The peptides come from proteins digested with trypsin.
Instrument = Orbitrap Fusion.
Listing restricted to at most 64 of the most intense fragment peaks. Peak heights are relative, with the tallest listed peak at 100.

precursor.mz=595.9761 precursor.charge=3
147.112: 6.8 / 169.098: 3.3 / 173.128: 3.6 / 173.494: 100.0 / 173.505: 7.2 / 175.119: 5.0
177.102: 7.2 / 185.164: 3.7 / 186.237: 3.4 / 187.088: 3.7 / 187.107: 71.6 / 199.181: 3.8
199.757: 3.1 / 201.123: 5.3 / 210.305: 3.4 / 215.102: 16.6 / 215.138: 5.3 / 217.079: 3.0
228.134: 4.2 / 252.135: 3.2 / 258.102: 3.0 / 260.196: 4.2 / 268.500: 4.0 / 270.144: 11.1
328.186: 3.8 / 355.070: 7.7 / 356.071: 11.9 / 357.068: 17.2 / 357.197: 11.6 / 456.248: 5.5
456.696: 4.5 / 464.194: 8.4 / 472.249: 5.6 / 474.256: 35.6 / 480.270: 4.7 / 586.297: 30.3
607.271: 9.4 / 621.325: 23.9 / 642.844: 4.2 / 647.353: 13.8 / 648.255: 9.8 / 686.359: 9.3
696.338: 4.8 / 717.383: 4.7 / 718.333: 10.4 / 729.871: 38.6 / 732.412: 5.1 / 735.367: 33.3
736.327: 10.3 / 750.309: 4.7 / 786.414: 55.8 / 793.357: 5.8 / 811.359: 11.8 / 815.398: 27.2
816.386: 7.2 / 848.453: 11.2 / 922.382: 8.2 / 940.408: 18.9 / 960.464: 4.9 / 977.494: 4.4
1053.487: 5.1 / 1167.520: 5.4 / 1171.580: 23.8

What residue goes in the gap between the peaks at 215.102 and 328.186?
The gap comes to 113.084. The residue that fits is leucine or isoleucine (L/I), residue mass 113.084.

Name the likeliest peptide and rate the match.
DVLSSLPMKPC(cm)PEAIK - very high

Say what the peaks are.
mz,ion
187.107,a2+
786.414,y14++
729.871,y13++
586.297,y10++
815.398,y7+
1171.580,y10+
215.102,b2+
357.197,internal PMK
686.359,y12++
147.112,y1+
472.249,y8++
642.844,y11++
260.196,y2+
328.186,b3+
Probably mixed in: GFKFDTDELNFPTEK (3+), giving y4+ 474.256, y5+ 621.325, b6+ 696.338, y6+ 735.367, b7+ 811.359, y7+ 848.453, b8+ 940.408, y8+ 977.494, b9+ 1053.487